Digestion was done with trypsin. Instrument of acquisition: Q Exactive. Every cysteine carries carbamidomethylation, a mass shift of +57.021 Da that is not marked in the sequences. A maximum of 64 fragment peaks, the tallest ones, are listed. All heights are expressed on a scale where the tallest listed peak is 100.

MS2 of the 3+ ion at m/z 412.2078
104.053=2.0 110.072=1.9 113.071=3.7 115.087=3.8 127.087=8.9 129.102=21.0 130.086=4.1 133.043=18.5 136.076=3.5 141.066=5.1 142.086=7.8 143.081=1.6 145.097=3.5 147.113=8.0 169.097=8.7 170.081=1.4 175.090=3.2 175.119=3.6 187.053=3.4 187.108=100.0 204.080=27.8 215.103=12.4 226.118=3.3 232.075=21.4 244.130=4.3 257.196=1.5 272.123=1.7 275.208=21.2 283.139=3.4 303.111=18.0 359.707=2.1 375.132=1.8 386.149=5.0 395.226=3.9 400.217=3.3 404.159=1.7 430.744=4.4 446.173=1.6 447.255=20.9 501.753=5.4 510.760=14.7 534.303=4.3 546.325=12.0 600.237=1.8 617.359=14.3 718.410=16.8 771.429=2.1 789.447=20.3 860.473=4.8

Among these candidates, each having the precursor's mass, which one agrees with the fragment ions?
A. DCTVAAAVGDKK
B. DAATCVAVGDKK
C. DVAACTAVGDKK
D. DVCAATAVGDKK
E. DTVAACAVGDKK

Answer: D

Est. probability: 99%
Marked peaks: 115.09 -> internal AA-CO, 129.10 -> y1-H2O, 130.09 -> y1-NH3, 133.04 -> imm(C(cam)), 143.08 -> internal AA, 147.11 -> y1, 187.11 -> a2, 204.08 -> internal CA-CO, 215.10 -> b2, 232.08 -> internal CA, 244.13 -> internal DK, 257.20 -> y2-H2O, 272.12 -> internal VGD, 275.21 -> y2, 303.11 -> internal CAA, 359.71 -> y7++, 375.13 -> b3, 395.23 -> y8++, 400.22 -> internal VGDK, 404.16 -> internal CAAT, 430.74 -> y9++, 446.17 -> b4, 447.26 -> y4, 501.75 -> y10-H2O++, 510.76 -> y10++, 546.33 -> y5, 600.24 -> b6-H2O, 617.36 -> y6, 718.41 -> y7, 771.43 -> y8-H2O, 789.45 -> y8, 860.47 -> y9